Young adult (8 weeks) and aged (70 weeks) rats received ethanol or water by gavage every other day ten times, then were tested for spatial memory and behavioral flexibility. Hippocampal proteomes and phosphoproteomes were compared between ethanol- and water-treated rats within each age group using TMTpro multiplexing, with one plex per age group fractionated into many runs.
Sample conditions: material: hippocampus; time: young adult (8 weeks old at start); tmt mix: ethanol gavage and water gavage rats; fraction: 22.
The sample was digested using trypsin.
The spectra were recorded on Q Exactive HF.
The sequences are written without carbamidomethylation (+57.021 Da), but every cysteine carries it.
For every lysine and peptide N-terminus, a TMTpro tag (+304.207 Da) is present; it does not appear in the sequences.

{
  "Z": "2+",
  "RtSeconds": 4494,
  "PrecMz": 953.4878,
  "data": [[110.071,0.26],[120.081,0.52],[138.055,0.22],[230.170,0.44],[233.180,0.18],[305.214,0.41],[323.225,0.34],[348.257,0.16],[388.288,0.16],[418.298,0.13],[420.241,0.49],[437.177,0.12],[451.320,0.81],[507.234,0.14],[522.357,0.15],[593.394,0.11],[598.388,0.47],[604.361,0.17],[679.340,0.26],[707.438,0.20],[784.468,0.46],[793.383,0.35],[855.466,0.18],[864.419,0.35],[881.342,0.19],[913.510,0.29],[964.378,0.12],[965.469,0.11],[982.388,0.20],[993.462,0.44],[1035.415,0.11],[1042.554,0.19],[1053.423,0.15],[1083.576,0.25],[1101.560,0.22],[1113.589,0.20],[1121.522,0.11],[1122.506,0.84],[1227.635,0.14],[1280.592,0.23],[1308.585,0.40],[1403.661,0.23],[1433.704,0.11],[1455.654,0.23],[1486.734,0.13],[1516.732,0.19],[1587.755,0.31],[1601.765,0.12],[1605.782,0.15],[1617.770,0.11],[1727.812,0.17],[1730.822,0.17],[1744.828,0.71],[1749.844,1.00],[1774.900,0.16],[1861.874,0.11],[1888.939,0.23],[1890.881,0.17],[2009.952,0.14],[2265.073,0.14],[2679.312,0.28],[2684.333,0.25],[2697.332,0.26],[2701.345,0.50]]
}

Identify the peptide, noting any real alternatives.
#1 N[Deamidated]MQNAEEWFK 0.99

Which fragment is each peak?
- immonium F, 120.081
- intact tag, 305.214
- b(1), 420.241
- y(1), 451.320
- y(2), 598.388
- b(3), 679.340
- y(3), 784.468
- b(4), 793.383
- b(5), 864.419
- y(4), 913.510
- a(6), 965.469
- b(6), 993.462
- y(5), 1042.554
- y(6), 1113.589
- b(7), 1122.506
- y(7), 1227.635
- a(8), 1280.592
- b(8), 1308.585
- b(9), 1455.654
- y(9), 1486.734